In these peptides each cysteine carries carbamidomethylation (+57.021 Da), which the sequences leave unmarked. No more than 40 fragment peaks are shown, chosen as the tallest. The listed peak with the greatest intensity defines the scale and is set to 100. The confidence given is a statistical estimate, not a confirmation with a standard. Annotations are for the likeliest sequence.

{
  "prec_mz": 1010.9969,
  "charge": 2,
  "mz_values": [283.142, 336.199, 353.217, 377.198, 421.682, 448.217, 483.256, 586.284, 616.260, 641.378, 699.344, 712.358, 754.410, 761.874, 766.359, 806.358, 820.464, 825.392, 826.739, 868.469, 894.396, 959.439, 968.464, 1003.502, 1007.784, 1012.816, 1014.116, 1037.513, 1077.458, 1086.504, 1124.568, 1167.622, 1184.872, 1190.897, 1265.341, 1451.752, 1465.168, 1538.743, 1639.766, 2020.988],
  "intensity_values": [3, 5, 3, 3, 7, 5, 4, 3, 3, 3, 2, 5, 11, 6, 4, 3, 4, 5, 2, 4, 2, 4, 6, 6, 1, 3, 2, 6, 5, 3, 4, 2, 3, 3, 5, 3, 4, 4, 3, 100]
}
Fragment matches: 283.142 b3, 377.198 y3, 483.256 b5, 754.410 y6, 766.359 b13(2+), 1167.622 y9, 1538.743 y12, 1639.766 y13, 2020.988 p
Best hit: PGQVTPNCHYLTYITEK
Estimated probability: 0.80
Competing matches: something else (prob. 0.20)
Observed mass: 2019.979 Da

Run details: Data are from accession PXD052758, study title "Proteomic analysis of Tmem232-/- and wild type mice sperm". The sample originates from Mus musculus. Sample details: material: sperm from caudal epididymis; time: 8 weeks old; multiplexed genotypes: Tmem232 knockout and wild type. Protein digestion was performed with trypsin. Spectrometer: timsTOF Pro. These are deconvoluted peaks, so an ion of higher charge, the precursor included, can appear at its 1+ m/z.